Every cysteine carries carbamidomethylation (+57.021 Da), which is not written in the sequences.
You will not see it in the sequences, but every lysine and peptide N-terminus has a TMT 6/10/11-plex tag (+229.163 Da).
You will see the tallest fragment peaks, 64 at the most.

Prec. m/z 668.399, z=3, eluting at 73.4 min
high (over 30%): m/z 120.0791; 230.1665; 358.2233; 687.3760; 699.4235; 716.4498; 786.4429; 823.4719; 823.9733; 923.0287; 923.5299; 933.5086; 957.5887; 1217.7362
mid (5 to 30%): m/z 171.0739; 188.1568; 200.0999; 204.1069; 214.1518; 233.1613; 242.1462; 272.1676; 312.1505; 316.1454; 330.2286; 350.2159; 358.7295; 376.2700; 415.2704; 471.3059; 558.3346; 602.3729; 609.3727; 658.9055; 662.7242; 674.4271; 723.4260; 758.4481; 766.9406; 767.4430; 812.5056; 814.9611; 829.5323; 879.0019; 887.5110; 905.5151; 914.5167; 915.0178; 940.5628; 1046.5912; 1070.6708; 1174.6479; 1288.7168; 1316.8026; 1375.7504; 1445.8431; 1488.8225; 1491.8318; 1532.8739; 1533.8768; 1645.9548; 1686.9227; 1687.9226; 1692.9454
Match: QLSEVFIQLPSRK
P(correct): 0.99
Could also be: n/a
Monoisotopic mass: 2002.1981 Da | Bonds covered: 10 of 12 | Neutral mass: 2002.175 Da
Peak annotations: {"376.2700": "y1", "716.4498": "y4", "358.7295": "y4²⁺", "829.5323": "y5", "415.2704": "y5²⁺", "957.5887": "y6", "1070.6708": "y7", "1217.7362": "y8", "609.3727": "y8²⁺", "1316.8026": "y9", "658.9055": "y9²⁺", "1445.8431": "y10", "723.4260": "y10²⁺", "1532.8739": "y11", "766.9406": "y11²⁺", "1645.9548": "y12", "358.2233": "b1", "471.3059": "b2", "558.3346": "b3", "687.3760": "b4", "786.4429": "b5", "933.5086": "b6", "1046.5912": "b7", "1174.6479": "b8", "602.3729": "y3-NH3", "699.4235": "y4-NH3", "350.2159": "y4-NH3²⁺", "812.5056": "y5-NH3", "940.5628": "y6-NH3", "814.9611": "y12-NH3²⁺", "330.2286": "a1", "758.4481": "a5", "905.5151": "a6", "662.7242": "precursor-NH3³⁺", "214.1518": "int IQ-CO", "242.1462": "int IQ", "316.1454": "int SEV", "120.0791": "imm. F", "230.1665": "whole tag", "767.4430": "y11²⁺ isotope", "1533.8768": "y11 isotope"}

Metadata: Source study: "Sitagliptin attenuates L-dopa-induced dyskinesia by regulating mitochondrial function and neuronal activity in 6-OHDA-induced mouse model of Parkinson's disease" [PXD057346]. The sample material stems from Mus musculus. Proteins were cut into peptides with trypsin. Precursors were fragmented using HCD; instrument: Orbitrap Exploris 240.